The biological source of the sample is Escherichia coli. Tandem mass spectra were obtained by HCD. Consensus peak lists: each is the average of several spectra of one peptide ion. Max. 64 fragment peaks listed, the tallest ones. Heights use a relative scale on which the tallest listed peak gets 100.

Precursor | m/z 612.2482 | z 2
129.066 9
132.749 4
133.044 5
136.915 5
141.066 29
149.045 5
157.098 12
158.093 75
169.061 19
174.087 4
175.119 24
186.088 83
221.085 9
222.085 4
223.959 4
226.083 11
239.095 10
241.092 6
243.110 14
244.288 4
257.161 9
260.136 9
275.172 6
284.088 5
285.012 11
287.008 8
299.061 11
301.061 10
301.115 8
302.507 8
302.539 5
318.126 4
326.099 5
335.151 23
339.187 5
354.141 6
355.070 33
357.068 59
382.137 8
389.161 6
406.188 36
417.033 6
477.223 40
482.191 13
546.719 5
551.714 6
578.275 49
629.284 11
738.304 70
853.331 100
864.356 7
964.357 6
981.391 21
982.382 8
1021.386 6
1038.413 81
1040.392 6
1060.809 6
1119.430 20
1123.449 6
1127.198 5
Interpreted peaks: y1 at 175.119; y2 at 335.151; y3 at 406.188; y4 at 477.223; y5 at 578.275; y6 at 738.304; y7 at 853.331; y8 at 981.391; y9 at 1038.413; b2 at 186.088; b3 at 243.110; y2-NH3 at 318.126; y3-NH3 at 389.161; y8-NH3 at 964.357; y8-H2O 2+ at 482.191; y9-NH3 at 1021.386; y10-NH3 2+ at 546.719; b2-NH3 at 169.061; b3-NH3 at 226.083; b4-NH3 at 354.141; a2 at 158.093; int(AG) at 129.066; int(GQD) at 301.115; C(cam) immonium at 133.044; y8 isotope at 982.382
ID: NAGQDC(cam)TAAC(cam)R (very strong, 99%)
Molecular formula: C44H74N18O19S2
Monoisotopic mass: 1222.4819 Da
Intensity explained: 67%
Protein: Gamma-aminobutyraldehyde dehydrogenase (patD, P77674)
Position in protein: 275-285
Order taken from the database: N1-A2